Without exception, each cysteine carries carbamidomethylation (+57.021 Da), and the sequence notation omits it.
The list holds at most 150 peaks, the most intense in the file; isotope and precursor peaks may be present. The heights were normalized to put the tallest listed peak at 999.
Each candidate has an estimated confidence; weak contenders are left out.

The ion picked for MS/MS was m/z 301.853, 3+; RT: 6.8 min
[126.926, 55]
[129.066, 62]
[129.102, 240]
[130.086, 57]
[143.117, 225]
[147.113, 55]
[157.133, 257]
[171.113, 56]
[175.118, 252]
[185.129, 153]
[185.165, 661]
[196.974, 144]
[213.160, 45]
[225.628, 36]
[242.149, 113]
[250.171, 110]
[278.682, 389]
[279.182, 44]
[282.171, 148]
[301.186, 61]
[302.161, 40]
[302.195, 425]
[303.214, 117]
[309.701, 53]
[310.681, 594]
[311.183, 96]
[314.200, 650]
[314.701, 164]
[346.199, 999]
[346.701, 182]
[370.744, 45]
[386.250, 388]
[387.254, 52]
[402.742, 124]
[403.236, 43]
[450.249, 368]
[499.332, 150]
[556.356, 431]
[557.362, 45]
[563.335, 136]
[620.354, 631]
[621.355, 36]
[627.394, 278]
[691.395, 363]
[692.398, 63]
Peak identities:
- 175.118: y1
- 450.249: y3
- 225.628: y3++
- 563.335: y4
- 282.171: y4++
- 620.354: y5
- 310.681: y5++
- 691.395: y6
- 346.199: y6++
- 402.742: y7++
- 213.160: b2
- 386.250: y3-CH4SO
- 499.332: y4-CH4SO
- 250.171: y4-CH4SO++
- 556.356: y5-CH4SO
- 278.682: y5-CH4SO++
- 627.394: y6-CH4SO
- 314.200: y6-CH4SO++
- 370.744: y7-CH4SO++
- 185.165: a2
- 129.066: int(AG)
- 143.117: int(GI-CO)
- 157.133: int(IA-CO)
- 171.113: int(GI)
- 185.129: int(IA)
- 242.149: int(IAG)
- 279.182: y5-CH4SO++ M+1
- 311.183: y5++ M+1
- 314.701: y6-CH4SO++ M+1
- 346.701: y6++ M+1
- 387.254: y3-CH4SO M+1
- 557.362: y5-CH4SO M+1
- 621.355: y5 M+1
- 692.398: y6 M+1
Sequence: VIAGIM[Oxidation]KR (very strong)
Modified residues: oxidation on M6
Chemical formula: C39H74N12O10S
Monoisotopic mass: 902.5372 Da
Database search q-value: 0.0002
Observed mass: 902.537 Da
Order taken from the database: M6-K7

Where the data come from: The proteins underwent trypsin digestion. The data were collected using HCD fragmentation.